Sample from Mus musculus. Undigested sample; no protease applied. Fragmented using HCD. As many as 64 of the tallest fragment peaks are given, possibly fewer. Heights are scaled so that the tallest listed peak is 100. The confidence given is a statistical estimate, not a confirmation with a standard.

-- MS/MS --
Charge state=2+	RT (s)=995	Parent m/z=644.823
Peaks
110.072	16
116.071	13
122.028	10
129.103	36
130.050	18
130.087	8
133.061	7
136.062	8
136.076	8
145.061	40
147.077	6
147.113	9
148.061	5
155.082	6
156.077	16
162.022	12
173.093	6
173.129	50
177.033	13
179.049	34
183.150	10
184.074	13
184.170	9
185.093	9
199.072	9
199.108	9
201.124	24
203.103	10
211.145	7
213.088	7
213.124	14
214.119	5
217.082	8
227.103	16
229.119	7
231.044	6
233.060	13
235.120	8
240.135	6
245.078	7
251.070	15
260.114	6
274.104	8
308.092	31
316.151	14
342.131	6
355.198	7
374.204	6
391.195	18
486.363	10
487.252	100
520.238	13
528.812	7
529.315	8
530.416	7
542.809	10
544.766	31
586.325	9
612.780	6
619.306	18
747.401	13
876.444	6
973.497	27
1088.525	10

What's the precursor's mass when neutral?
A neutral mass of 1287.631 Da follows from (m/z − 1.00728) × 2.

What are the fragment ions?
* 130.050 = y1-H2O
* 148.061 = y1
* 173.129 = a2
* 201.124 = b2
* 316.151 = b3
* 342.131 = internal-DPE
* 355.198 = internal-PEK
* 374.204 = y6^2+
* 391.195 = y3
* 487.252 = y8^2+
* 520.238 = y4
* 544.766 = y9^2+
* 619.306 = y5
* 747.401 = y6
* 876.444 = y7
* 973.497 = y8
* 1088.525 = y9

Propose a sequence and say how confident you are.
SIDPEKVESRE
Conf.: very high, 99%
Could also be: -

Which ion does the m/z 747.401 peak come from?
Assignment for m/z 747.401: y6, i.e. the last 6 residues (KVESRE), charge 1+.

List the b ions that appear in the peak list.
b2 and b3.